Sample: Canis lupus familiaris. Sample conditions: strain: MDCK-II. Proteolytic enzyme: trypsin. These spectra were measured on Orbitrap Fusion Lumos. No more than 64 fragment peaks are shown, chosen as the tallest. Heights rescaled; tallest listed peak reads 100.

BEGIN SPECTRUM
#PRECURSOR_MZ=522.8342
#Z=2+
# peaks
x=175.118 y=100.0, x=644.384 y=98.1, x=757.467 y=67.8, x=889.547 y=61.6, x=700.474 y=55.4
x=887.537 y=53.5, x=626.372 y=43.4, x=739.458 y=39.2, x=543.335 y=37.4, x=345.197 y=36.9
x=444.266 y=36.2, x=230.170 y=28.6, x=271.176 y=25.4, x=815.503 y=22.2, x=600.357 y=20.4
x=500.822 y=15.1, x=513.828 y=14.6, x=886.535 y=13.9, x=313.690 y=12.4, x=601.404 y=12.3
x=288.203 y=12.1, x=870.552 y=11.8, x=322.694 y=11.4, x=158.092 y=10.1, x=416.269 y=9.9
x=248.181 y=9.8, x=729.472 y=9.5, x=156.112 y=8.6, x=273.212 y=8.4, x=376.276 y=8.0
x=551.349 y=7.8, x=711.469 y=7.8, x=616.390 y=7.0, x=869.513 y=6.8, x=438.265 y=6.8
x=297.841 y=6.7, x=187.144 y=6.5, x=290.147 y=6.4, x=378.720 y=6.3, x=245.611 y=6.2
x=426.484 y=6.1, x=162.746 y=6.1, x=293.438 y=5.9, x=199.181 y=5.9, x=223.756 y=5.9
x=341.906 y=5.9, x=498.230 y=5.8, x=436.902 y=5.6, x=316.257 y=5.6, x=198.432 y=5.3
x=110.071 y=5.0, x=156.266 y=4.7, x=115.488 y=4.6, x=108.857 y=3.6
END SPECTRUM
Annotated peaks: 175.118 y1, 288.203 y2, 601.404 y5, 700.474 y6, 345.197 b1, 444.266 b2, 543.335 b3, 644.384 b4, 757.467 b5, 870.552 b6, 158.092 y1-NH3, 271.176 y2-NH3, 626.372 b4-H2O, 739.458 b5-H2O, 416.269 a2, 616.390 a4, 729.472 a5, 513.828 precursor-H2O++, 230.170 whole tag
Proposed peptide: [+229.1629]-DVVTLIR
Confidence: probable
Alternatives: [+229.1629]-DVVTLLR (unlikely)
The sequence fits with Ile and with Leu.
Modifications: a TMT 6/10/11-plex tag on the N-terminus
Calculated mass: 1043.6542 Da
Matched intensity: 63%
Cleavages seen: 6 of 6
Order taken from the database: none